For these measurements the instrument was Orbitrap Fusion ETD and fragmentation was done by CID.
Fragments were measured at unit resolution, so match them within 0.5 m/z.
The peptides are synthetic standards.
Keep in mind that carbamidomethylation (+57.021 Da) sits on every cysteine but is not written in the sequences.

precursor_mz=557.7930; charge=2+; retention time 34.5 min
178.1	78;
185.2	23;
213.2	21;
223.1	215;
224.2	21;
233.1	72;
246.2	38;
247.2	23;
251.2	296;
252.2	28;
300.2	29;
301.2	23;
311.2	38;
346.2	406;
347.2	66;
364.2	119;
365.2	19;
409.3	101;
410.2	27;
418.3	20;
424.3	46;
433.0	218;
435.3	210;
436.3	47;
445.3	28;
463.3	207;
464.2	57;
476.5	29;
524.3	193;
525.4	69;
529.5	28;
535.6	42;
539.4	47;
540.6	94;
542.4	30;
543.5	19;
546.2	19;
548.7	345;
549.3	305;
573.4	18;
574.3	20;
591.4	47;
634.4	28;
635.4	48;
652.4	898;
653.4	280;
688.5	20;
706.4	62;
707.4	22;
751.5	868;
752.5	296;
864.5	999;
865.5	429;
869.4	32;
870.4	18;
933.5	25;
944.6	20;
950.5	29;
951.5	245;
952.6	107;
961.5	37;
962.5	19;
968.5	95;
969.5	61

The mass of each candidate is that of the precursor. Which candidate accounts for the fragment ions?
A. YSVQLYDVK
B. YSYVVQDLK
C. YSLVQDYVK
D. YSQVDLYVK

Candidate C: YSLVQDYVK. Count the b and y ions that match: 10 for A, 7 for B, 16 for C and 10 for D.

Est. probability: 99%
Labelled peaks:
- a2, 223.1
- b2-H2O, 233.1
- y2, 246.2
- b2, 251.2
- b3-H2O, 346.2
- b3, 364.2
- b3 iso1, 365.2
- y3, 409.3
- y3 iso1, 410.2
- y7++, 433.0
- a4, 435.3
- b4-H2O, 445.3
- b4, 463.3
- b4 iso1, 464.2
- y8++, 476.5
- y4, 524.3
- y4 iso1, 525.4
- precursor-H2O++, 548.7
- b5-H2O, 573.4
- b5-NH3, 574.3
- b5, 591.4
- y5-H2O, 634.4
- y5-NH3, 635.4
- y5, 652.4
- y5 iso1, 653.4
- b6-H2O, 688.5
- b6, 706.4
- b6 iso1, 707.4
- y6, 751.5
- y6 iso1, 752.5
- y7, 864.5
- y7 iso1, 865.5
- b7, 869.4
- b7 iso1, 870.4
- y8-H2O, 933.5
- b8-H2O, 950.5
- y8, 951.5
- y8 iso1, 952.6
- b8, 968.5
- b8 iso1, 969.5